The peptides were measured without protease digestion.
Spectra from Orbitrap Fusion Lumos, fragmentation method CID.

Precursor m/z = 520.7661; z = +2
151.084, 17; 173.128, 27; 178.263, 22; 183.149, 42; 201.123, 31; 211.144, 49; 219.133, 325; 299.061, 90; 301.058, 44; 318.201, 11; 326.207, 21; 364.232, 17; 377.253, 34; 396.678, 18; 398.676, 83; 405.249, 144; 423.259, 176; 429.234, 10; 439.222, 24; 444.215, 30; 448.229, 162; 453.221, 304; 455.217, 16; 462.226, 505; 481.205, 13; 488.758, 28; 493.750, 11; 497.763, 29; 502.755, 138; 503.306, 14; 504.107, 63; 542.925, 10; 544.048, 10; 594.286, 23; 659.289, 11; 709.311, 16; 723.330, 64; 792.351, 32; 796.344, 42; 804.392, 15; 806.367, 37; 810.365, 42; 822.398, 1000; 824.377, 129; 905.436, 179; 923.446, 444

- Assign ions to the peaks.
  219.133 -> y2 +TV, 318.201 -> y3 +V, 364.232 -> b3 +ILH, 594.286 -> b5 +DD, 723.330 -> b6 +E, 822.398 -> b7 +V, 923.446 -> b8 +T, 462.226 -> b8++, 201.123 -> y2-H2O, 429.234 -> y4-H2O, 659.289 -> y6-H2O, 796.344 -> y7-H2O, 398.676 -> y7-H2O++, 455.217 -> y8-H2O++, 804.392 -> b7-H2O, 905.436 -> b8-H2O, 453.221 -> b8-H2O++, 481.205 -> LHDD internal

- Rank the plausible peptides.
  ILHDDEVTV, probability 99%

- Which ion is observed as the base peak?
  The peak at m/z 822.398 is assigned to b7, which represents the first 7 residues (ILHDDEV), charge 1+.

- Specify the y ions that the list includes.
  y2 and y3.